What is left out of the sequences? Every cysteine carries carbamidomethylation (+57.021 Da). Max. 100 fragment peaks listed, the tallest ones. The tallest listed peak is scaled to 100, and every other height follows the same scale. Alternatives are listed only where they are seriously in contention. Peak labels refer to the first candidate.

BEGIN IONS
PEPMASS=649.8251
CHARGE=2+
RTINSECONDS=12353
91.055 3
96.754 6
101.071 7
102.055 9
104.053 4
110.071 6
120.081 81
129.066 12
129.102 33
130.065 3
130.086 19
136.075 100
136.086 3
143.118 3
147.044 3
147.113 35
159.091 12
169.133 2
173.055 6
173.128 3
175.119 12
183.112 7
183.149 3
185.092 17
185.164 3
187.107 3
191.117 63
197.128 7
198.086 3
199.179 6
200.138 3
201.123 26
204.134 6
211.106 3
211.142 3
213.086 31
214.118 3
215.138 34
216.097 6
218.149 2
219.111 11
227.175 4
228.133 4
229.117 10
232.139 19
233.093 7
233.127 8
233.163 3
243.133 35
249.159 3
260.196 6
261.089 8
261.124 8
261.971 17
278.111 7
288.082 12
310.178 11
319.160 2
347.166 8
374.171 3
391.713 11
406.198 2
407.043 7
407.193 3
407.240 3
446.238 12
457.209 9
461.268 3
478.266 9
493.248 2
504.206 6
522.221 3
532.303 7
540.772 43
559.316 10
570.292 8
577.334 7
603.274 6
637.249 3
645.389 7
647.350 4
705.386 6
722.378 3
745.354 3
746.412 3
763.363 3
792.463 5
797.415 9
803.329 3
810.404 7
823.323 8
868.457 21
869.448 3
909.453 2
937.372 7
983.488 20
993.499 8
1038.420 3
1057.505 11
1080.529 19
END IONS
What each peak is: 147.113 -> y1 +K, 260.196 -> y2 +I, 478.266 -> y4 +SM, 577.334 -> y5 +V, 705.386 -> y6 +Q, 868.457 -> y7 +Y, 983.488 -> y8 +D, 1080.529 -> y9 +P, 540.772 -> y9++, 219.111 -> b2 +AF, 129.102 -> y1-H2O, 130.086 -> y1-NH3, 191.117 -> a2, 185.092 -> internal PD-CO, 187.107 -> internal VS, 200.138 -> internal QV-CO, 213.086 -> internal PD, 228.133 -> internal QV, 504.206 -> internal PDYQ, 603.274 -> internal PDYQV, 101.071 -> immonium Q, 104.053 -> immonium M, 120.081 -> immonium F, 136.075 -> immonium Y
Sequence: AFPDYQVSMIK (confidence 99%)
Mass error: -1.5 ppm
Protein match: Uncharacterized protein (TRIADDRAFT_21132, B3RNY6)
Location: 152-162
Neutral mass: 1297.636 Da
Probable co-eluting peptide: IEMENIIM(ox)YK, charge 2, m/z 650.32; its peaks: 243.133 -> b2, 374.171 -> b3, 457.209 -> y3, 570.292 -> y4, 797.415 -> y6, 1057.505 -> y8

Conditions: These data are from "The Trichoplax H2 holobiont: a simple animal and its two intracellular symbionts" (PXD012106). The sample was sourced from Trichoplax sp. H2. The sample: material: whole animals. Digestion: trypsin. Measured on Q Exactive (HCD).